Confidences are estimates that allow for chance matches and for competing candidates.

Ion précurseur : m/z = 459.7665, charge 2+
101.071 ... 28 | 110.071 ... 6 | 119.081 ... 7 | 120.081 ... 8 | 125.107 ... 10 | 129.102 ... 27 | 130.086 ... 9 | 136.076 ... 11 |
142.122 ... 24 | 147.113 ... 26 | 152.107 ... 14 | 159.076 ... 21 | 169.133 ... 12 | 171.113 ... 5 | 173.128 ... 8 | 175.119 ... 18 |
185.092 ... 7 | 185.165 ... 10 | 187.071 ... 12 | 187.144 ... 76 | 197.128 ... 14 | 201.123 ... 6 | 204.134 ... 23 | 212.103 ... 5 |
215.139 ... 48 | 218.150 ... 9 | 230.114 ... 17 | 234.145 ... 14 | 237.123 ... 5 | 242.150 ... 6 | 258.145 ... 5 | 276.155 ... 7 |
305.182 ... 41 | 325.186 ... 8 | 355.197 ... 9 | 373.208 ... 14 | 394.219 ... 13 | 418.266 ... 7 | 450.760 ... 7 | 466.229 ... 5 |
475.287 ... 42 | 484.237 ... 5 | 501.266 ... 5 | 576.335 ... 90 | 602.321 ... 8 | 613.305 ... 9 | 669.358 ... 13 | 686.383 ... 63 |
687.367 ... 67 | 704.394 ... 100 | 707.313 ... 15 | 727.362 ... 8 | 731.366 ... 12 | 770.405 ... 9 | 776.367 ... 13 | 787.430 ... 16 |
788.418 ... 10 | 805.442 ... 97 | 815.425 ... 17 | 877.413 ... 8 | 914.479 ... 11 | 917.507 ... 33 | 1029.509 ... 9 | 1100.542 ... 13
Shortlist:
- LTQTGLTGK - 99%
Modified residues: none | Formula: C39H71N11O14 | Calculated mass: 917.5182 Da | Explained intensity: 70% | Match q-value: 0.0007 | Stretches of unproven order: none
Peak identities:
101.071	Imm-Q
129.102	y1-18
130.086	y1-17
147.113	y1
159.076	int(TG)
171.113	int(GL)
187.144	a2
197.128	b2-18
201.123	y4-17(2+)
204.134	y2
212.103	int(TQ-18)
215.139	b2
230.114	int(TQ)
305.182	y3
325.186	b3-18
373.208	int(TGLT)
394.219	y8-18(2+)
418.266	y4
450.760	precursor-18(2+)
475.287	y5
484.237	b5-17
501.266	b5
576.335	y6
686.383	y7-18
687.367	y7-17
704.394	y7
787.430	y8-18
788.418	y8-17
805.442	y8

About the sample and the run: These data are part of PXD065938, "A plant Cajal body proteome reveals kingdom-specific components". The sample originates from Nicotiana benthamiana. Recorded for this sample: material: leaf nuclear fractions and isolated Cajal bodies; extract: fluorescence-activated sorted nuclei and particles, crosslink reversed; method: label-free, Orbitrap Exploris 480, top20 HCD; pooled peak list. Peptides were produced with trypsin as the protease. These are deconvoluted peaks, so an ion of higher charge, the precursor included, can appear at its 1+ m/z.